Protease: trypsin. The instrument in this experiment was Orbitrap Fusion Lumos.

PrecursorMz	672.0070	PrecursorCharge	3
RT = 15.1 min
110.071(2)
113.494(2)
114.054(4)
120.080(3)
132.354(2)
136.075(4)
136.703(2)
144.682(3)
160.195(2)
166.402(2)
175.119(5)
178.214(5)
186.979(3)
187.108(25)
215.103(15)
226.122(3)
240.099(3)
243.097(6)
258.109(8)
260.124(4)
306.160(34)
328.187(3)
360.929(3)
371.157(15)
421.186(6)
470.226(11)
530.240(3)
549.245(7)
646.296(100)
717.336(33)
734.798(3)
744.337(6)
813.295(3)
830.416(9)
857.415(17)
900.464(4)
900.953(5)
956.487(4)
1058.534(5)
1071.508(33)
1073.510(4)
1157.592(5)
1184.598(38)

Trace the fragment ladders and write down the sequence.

The precursor sits at m/z 672.0070 with charge 3+, so the neutral mass is 2012.999 Da.

y fragments, read from the C-terminus, starting with one water and one proton (19.018):
y1 175.119: +156.101 = R
y2 306.160: +131.041 = M
y3 421.186: +115.026 = D
y4 549.245: +128.059 = Q
y5 646.296: +97.051 = P
y6 717.336: +71.040 = A
y7 830.416: +113.080 = L/I
y9 1058.534: +228.118 = a gap consistent with D + L/I, or E + V
y10 1157.592: +99.058 = V
Last y ion to MH+: 856.41 = an open gap

b series (read from the N-terminus; start 1.007, a proton):
b2 215.103: +214.096 = a gap consistent with D + V
b3 328.187: +113.084 = L/I
b(n) 857.415: +529.228 = an open gap
b(n) 956.487: +99.072 = V
b(n) 1071.508: +115.021 = D
b(n) 1184.598: +113.090 = L/I

These steps get as far as [214.096 Da]L[529.228 Da]VDLLAPQDMR, leaving the gaps open. I and L are not distinguished.

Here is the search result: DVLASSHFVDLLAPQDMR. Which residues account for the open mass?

214.096 = DV (calculated 214.095)
529.228 = ASSHF (calculated 529.228)
Total: 2012.999 Da calculated, 2012.999 Da from the precursor.

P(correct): 0.99
Labelled peaks:
| m/z | ion |
|---|---|
| 110.07 | Imm-H |
| 120.08 | Imm-F |
| 175.12 | y1 |
| 187.11 | a2 |
| 215.10 | b2 |
| 306.16 | y2 |
| 328.19 | b3 |
| 421.19 | y3 |
| 549.25 | y4 |
| 646.30 | y5 |
| 717.34 | y6 |
| 830.42 | y7 |
| 857.42 | b8 |
| 900.46 | y16^2 |
| 956.49 | b9 |
| 1058.53 | y9 |
| 1071.51 | b10 |
| 1157.59 | y10 |
| 1184.60 | b11 |